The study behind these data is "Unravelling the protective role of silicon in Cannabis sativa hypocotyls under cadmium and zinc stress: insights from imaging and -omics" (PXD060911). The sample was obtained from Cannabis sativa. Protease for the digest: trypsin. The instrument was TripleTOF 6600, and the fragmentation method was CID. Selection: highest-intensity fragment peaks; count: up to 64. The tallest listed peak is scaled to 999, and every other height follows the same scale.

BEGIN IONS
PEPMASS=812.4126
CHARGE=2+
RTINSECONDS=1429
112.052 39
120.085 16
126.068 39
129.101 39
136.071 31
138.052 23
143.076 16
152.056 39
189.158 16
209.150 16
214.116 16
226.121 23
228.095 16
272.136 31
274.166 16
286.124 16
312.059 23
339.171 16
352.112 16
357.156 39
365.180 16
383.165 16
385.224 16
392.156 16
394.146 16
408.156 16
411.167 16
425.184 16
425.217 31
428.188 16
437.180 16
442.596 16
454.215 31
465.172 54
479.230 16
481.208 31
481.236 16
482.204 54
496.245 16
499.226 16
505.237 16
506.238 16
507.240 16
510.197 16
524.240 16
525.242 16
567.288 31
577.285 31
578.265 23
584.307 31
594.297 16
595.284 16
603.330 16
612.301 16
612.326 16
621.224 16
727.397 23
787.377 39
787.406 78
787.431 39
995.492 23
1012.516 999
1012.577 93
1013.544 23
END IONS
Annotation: 214.116 b3; 226.121 internal-PQ; 272.136 y2-NH3; 385.224 y3-NH3; 425.184 b5-NH3; 481.208 b6-H2O; 482.204 b6-NH3; 499.226 b6; 594.297 b7-H2O; 595.284 b7-NH3; 603.330 y5; 612.301 b7; 787.406 y7; 995.492 y9-NH3; 1012.516 y9
Peptide candidates:
1. AAANNGIPQPSSNLNR 0.90
Elemental formula: C66H110N24O24
Monoisotopic mass: 1622.8125 Da
Matched intensity: 54%
Backbone bonds with an ion: 5 of 15
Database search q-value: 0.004
Species: Cannabis sativa
Observed mass: 1622.811 Da